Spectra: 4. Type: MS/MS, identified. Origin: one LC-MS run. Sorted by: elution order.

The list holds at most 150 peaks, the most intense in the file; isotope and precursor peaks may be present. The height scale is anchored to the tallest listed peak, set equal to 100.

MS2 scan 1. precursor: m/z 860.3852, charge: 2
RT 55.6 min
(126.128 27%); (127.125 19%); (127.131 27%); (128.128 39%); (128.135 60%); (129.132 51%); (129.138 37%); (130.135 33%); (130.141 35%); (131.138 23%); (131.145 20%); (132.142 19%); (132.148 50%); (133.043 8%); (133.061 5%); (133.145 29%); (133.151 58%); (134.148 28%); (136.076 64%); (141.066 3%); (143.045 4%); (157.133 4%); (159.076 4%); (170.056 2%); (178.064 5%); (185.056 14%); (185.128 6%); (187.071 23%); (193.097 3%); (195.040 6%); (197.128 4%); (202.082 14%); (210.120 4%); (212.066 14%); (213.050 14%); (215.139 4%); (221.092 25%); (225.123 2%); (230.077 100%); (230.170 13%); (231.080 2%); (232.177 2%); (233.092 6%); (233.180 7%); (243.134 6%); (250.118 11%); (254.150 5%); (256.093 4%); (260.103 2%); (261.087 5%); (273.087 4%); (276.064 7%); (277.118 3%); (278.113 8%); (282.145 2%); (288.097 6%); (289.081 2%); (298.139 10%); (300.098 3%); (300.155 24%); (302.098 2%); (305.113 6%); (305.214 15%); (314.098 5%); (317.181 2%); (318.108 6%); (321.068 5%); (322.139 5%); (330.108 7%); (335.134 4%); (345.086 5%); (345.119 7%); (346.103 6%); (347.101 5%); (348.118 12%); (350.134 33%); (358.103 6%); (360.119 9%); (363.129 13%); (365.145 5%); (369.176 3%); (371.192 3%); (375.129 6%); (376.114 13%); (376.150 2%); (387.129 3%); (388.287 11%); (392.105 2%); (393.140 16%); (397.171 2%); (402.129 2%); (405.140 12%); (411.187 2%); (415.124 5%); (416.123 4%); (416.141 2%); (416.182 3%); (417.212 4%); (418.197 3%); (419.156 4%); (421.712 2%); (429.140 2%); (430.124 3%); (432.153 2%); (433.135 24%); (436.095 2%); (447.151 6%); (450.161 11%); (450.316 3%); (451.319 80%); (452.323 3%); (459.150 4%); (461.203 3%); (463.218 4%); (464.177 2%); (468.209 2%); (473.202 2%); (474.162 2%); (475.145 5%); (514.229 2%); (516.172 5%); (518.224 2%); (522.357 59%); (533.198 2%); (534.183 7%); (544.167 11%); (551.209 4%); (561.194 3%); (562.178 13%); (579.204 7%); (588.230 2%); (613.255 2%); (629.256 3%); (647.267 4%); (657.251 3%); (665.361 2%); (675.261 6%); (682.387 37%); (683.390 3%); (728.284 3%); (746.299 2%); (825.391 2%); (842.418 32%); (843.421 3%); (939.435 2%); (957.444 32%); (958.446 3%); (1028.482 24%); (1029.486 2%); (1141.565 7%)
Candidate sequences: {"DNYGELADC[+57.0215]C[+57.0215]AK[+304.2071]": 0.99}
Species: Rattus norvegicus
Neutral mass: 1718.756 Da
Peaks accounted for: reporter (126.128); reporter (127.125); reporter (127.131); reporter (128.128); reporter (128.135); reporter (129.132); reporter (129.138); reporter (130.135); reporter (130.141); reporter (131.138); reporter (131.145); reporter (132.142); reporter (132.148); imm. C(cam) (133.043); reporter (133.145); reporter (133.151); reporter (134.148); imm. Y (136.076); internal LA-CO (157.133); internal GE-CO (159.076); internal LA (185.128); internal GE (187.071); internal YG-CO (193.097); a2 (202.082); b2-H2O (212.066); b2-NH3 (213.050); internal EL-CO (215.139); internal YG (221.092); internal EL-H2O (225.123); b2 (230.077); b2 isotope (231.080); internal EL (243.134); internal NY-CO (250.118); internal DC[+57.0215] (276.064); internal NY (278.113); internal GEL-H2O (282.145); internal GEL (300.155); cleaved tag (305.214); internal C[+57.0215]C[+57.0215] (321.068); internal NYG (335.134); internal ADC[+57.0215] (347.101); internal YGE (350.134); a3 (365.145); internal GELA (371.192); b3-H2O (375.129); b3-NH3 (376.114); internal C[+57.0215]C[+57.0215]A (392.105); b3 (393.140); b4-H2O (432.153); b4-NH3 (433.135); internal DC[+57.0215]C[+57.0215] (436.095); b4 (450.161); y1 (451.319); y1 isotope (452.323); internal YGEL (463.218); internal NYGE (464.177); y2 (522.357); a5 (551.209); b5-H2O (561.194); b5-NH3 (562.178); b5 (579.204); y3-NH3 (665.361); b6-NH3 (675.261); y3 (682.387); y3 isotope (683.390); b7-NH3 (746.299); y4-NH3 (825.391); y4 (842.418); y4 isotope (843.421); y5-H2O (939.435); y5 (957.444); y5 isotope (958.446); y6 (1028.482); y6 isotope (1029.486); y7 (1141.565)

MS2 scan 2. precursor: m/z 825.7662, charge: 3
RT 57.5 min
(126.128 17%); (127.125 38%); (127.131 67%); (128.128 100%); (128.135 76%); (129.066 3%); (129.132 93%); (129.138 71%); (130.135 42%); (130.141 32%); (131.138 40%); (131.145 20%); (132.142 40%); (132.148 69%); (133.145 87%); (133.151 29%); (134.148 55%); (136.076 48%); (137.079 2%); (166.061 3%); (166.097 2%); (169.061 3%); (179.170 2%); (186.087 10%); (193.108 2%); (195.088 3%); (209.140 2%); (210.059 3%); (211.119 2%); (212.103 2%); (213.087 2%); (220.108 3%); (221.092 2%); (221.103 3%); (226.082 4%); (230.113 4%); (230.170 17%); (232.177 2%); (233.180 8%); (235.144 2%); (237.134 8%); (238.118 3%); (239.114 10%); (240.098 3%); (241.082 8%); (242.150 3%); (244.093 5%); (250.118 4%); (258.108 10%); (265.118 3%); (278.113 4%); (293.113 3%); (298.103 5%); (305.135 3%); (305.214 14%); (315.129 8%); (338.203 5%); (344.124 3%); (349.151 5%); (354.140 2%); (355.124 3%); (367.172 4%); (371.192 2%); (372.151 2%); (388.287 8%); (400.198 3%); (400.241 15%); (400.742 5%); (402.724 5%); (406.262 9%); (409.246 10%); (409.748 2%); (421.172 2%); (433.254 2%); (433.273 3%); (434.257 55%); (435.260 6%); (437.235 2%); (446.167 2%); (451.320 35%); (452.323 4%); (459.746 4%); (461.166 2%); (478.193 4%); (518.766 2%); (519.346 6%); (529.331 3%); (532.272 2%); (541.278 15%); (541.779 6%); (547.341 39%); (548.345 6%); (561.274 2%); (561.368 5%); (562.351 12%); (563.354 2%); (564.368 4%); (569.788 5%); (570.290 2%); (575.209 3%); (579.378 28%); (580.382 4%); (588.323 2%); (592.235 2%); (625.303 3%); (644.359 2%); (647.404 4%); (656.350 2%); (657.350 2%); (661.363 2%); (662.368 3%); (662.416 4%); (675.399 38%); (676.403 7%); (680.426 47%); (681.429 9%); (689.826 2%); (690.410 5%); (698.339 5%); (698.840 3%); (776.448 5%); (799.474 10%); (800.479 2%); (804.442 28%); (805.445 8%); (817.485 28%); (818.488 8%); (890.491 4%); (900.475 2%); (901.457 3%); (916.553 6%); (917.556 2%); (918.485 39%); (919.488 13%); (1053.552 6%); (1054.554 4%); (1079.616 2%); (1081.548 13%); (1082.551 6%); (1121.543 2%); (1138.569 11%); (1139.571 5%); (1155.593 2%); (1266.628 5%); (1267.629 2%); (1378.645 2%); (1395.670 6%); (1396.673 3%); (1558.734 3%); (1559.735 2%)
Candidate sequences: {"[+304.2071]-EIQENYGQEYVHTQK[+304.2071] with an M+1 precursor": 0.99}
Species: Rattus norvegicus
Neutral mass: 2474.277 Da (M+1 peak)
Peaks accounted for: reporter (126.128); reporter (127.125); reporter (127.131); reporter (128.128); reporter (128.135); reporter (129.132); reporter (129.138); reporter (130.135); reporter (130.141); reporter (131.138); reporter (131.145); reporter (132.142); reporter (132.148); reporter (133.145); reporter (133.151); reporter (134.148); imm. Y (136.076); imm. Y isotope (137.079); internal GQ (186.087); internal VH-CO (209.140); internal HT-CO (211.119); internal TQ-H2O (212.103); internal YG (221.092); internal HT-H2O (221.103); internal EN-H2O (226.082); internal TQ (230.113); internal VH (237.134); internal HT (239.114); internal QE-H2O (240.098); internal IQ (242.150); internal EN (244.093); internal NY-CO (250.118); internal QE (258.108); internal EY-CO (265.118); internal NY (278.113); internal EY (293.113); cleaved tag (305.214); internal GQE (315.129); internal YGQ (349.151); internal QEN-H2O (354.140); internal HTQ (367.172); internal IQE (371.192); internal QEN (372.151); internal YVH (400.198); y4-H2O++ (400.241); y4-H2O++ isotope (400.742); a1 (406.262); y4++ (409.246); y4++ isotope (409.748); internal QEY (421.172); b1 (434.257); b1 isotope (435.260); y1 (451.320); y1 isotope (452.323); internal YGQE (478.193); a2 (519.346); b2-H2O (529.331); b2 (547.341); b2 isotope (548.345); y2-H2O (561.368); y2-NH3 (562.351); y2-NH3 isotope (563.354); y2 (579.378); y2 isotope (580.382); a3 (647.404); y3-H2O (662.416); b3 (675.399); b3 isotope (676.403); y3 (680.426); y3 isotope (681.429); a4 (776.448); y4-H2O (799.474); y4-H2O isotope (800.479); b4 (804.442); b4 isotope (805.445); y4 (817.485); y4 isotope (818.488); a5 (890.491); b5-H2O (900.475); b5-NH3 (901.457); y5 (916.553); y5 isotope (917.556); b5 (918.485); b5 isotope (919.488); a6 (1053.552); a6 isotope (1054.554); y6 (1079.616); b6 (1081.548); b6 isotope (1082.551); b7-NH3 (1121.543); b7 (1138.569); b7 isotope (1139.571); b8 (1266.628); b8 isotope (1267.629); b9-NH3 (1378.645); b9 (1395.670); b9 isotope (1396.673); b10 (1558.734); b10 isotope (1559.735)

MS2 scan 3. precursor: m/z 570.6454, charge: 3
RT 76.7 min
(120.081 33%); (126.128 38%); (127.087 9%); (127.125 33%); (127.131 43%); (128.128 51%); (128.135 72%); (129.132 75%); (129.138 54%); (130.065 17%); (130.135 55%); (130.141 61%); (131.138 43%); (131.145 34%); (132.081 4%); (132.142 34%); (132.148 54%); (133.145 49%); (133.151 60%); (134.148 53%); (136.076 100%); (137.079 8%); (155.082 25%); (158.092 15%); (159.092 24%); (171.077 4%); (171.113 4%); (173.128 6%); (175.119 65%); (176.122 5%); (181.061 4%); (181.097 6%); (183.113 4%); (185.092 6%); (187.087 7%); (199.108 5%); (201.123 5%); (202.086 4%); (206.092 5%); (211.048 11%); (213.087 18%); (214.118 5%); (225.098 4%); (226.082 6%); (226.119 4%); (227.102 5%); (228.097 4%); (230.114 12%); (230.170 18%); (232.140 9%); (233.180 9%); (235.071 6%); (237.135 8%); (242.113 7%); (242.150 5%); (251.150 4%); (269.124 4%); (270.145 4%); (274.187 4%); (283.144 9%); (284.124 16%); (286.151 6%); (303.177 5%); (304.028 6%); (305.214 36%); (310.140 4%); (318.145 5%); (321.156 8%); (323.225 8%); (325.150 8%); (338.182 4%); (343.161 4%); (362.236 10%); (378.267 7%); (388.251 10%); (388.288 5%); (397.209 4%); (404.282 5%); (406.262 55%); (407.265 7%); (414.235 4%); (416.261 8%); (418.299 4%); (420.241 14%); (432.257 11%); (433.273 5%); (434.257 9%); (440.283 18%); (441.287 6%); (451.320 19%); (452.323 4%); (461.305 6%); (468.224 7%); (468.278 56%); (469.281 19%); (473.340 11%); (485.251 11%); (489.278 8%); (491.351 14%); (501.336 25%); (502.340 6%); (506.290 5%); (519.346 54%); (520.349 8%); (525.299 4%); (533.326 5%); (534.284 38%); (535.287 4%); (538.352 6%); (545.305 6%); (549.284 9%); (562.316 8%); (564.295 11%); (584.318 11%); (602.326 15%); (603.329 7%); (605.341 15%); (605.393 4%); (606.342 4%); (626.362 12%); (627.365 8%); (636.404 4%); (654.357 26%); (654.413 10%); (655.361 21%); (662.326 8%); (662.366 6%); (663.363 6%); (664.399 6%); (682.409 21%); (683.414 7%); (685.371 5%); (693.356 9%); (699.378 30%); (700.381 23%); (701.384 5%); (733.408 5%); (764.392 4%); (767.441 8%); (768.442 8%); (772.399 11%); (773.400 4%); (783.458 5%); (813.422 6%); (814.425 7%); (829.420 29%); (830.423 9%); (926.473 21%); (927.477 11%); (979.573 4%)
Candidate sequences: {"[+304.2071]-TIYTPGSTVFYR with an M+1 precursor": 0.99}
Species: Rattus norvegicus
Neutral mass: 1708.914 Da (M+1 peak)
Peaks accounted for: imm. F (120.081); reporter (126.128); reporter (127.125); reporter (127.131); reporter (128.128); reporter (128.135); reporter (129.132); reporter (129.138); reporter (130.135); reporter (130.141); reporter (131.138); reporter (131.145); reporter (132.142); reporter (132.148); reporter (133.145); reporter (133.151); reporter (134.148); imm. Y (136.076); imm. Y isotope (137.079); y1-NH3 (158.092); y1 (175.119); y1 isotope (176.122); internal PGS (242.113); cleaved tag (305.214); y2-NH3 (321.156); y2 (338.182); internal TPGS (343.161); a1 (378.267); b1 (406.262); b1 isotope (407.265); y3-NH3 (468.224); y3 (485.251); a2 (491.351); b2-H2O (501.336); b2-H2O isotope (502.340); b2 (519.346); b2 isotope (520.349); y4 (584.318); a3 (654.413); b3-H2O (664.399); b3 (682.409); b3 isotope (683.414); y5 (685.371); y6 (772.399); y6 isotope (773.400); b4 (783.458); y7 (829.420); y7 isotope (830.423); y8 (926.473); y8 isotope (927.477)

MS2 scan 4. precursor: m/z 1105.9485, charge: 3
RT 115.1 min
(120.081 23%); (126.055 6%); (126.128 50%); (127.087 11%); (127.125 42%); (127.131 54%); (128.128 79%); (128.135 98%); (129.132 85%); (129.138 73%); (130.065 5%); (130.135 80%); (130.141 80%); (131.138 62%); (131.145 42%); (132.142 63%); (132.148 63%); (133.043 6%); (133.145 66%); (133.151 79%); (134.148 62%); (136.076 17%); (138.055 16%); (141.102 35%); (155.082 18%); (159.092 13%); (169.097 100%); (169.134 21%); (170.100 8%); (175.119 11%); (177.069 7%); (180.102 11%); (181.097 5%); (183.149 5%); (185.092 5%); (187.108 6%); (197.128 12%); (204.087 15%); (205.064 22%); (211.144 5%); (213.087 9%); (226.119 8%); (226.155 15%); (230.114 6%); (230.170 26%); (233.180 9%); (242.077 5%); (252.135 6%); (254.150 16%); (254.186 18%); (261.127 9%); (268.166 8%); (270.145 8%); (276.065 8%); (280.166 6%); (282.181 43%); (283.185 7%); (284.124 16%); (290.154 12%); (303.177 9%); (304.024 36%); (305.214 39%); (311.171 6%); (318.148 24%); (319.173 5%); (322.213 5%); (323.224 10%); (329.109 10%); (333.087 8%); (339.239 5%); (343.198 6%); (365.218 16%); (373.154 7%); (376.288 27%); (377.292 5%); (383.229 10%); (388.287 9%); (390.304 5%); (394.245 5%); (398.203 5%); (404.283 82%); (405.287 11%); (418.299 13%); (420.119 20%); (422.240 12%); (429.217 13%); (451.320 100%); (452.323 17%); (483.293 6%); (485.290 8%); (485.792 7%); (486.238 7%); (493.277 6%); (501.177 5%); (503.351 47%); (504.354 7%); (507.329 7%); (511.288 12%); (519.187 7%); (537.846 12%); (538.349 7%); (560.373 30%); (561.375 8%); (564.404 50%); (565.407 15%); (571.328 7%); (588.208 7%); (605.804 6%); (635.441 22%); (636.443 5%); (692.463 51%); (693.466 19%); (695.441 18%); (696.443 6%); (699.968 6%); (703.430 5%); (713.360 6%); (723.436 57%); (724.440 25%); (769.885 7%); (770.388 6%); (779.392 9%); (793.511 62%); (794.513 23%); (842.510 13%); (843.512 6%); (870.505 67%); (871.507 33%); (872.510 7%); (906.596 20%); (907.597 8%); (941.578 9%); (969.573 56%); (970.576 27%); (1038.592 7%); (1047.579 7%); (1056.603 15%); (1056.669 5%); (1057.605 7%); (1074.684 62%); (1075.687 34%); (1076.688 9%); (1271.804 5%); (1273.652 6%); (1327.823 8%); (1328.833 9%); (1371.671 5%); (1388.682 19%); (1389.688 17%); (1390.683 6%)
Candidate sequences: {"[+304.2071]-VVGYFVSGC[+57.0215]DPAIM[+15.9949]GIGPVPAITGALK[+304.2071] with an M+2 precursor": 0.99}
Species: Rattus norvegicus
Neutral mass: 3314.824 Da (M+2 peak)
Peaks accounted for: imm. F (120.081); reporter (126.128); internal GP-CO (127.087); reporter (127.125); reporter (127.131); reporter (128.128); reporter (128.135); reporter (129.132); reporter (129.138); reporter (130.135); reporter (130.141); reporter (131.138); reporter (131.145); reporter (132.142); reporter (132.148); imm. C(cam) (133.043); reporter (133.145); reporter (133.151); reporter (134.148); imm. Y (136.076); internal PA-CO (141.102); internal GP (155.082); internal PA (169.097); internal PV-CO (169.134); internal PA isotope (170.100); internal M[+15.9949]G-CO (177.069); internal DP-CO (185.092); internal VS (187.108); internal PV (197.128); internal M[+15.9949]G (205.064); internal DP (213.087); internal TGA (230.114); internal GPV (254.150); internal IM[+15.9949] (261.127); internal IGP (268.166); internal C[+57.0215]D (276.065); internal PAI (282.181); internal PAI isotope (283.185); internal DPA (284.124); cleaved tag (305.214); internal IM[+15.9949]G (318.148); internal GC[+57.0215]D (333.087); internal AITG (343.198); internal PVPA (365.218); a1 (376.288); a1 isotope (377.292); internal PAIT (383.229); b1 (404.283); b1 isotope (405.287); internal SGC[+57.0215]D (420.119); internal PAIM[+15.9949] (429.217); y1 (451.320); y1 isotope (452.323); internal PAIM[+15.9949]G (486.238); b2 (503.351); b2 isotope (504.354); internal PAITGA (511.288); y8++ (537.846); y8++ isotope (538.349); b3 (560.373); b3 isotope (561.375); y2 (564.404); y2 isotope (565.407); y3 (635.441); y3 isotope (636.443); y4 (692.463); y4 isotope (693.466); a4 (695.441); a4 isotope (696.443); b4 (723.436); b4 isotope (724.440); y5 (793.511); y5 isotope (794.513); a5 (842.510); a5 isotope (843.512); b5 (870.505); b5 isotope (871.507); b5 2nd isotope (872.510); y6 (906.596); y6 isotope (907.597); a6 (941.578); b6 (969.573); b6 isotope (970.576); b7-H2O (1038.592); b7 (1056.603); y8-H2O (1056.669); b7 isotope (1057.605); y8 (1074.684); y8 isotope (1075.687); y8 2nd isotope (1076.688); b9 (1273.652); y11 (1327.823); y11 isotope (1328.833); b10 (1388.682); b10 isotope (1389.688); b10 2nd isotope (1390.683)

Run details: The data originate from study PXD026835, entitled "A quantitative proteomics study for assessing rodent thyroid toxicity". The sample comes from Rattus norvegicus. Tissue lysed in RIPA buffer with inhibitors; SP3 digestion with trypsin; TMTpro 16-plex labelling; two fractions; nano-LC (UltiMate 3000, NanoMate ESI) on Q Exactive HF, top-15 data-dependent acquisition. Digest: trypsin. Fragmentation: HCD; instrument: Q Exactive HF.